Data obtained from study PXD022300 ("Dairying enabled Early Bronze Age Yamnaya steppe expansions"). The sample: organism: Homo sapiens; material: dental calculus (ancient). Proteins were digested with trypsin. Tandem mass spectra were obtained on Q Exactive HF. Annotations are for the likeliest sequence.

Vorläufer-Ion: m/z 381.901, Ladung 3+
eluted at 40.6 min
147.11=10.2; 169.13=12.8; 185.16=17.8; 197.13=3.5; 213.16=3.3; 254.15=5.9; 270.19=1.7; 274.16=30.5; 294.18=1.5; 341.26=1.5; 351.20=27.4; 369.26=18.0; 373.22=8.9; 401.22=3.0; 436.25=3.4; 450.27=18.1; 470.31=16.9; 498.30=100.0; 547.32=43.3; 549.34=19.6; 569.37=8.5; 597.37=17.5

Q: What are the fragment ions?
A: 147.11 [y1 +K] | 294.18 [y2 +F] | 351.20 [y3 +G] | 450.27 [y4 +V] | 547.32 [y5 +P] | 274.16 [y5^2] | 270.19 [b2 +RL] | 369.26 [b3 +V] | 498.30 [b4 +E] | 597.37 [b5 +V] | 341.26 [a3] | 470.31 [a4] | 569.37 [a5] | 169.13 [int. VP-CO] | 185.16 [int. LV-CO] | 197.13 [int. VP] | 213.16 [int. LV] | 254.15 [int. PVG] | 401.22 [int. PVGF]

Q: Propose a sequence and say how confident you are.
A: RLVEVPVGFK, probability 99%

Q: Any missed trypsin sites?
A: 1 left uncut: after R1.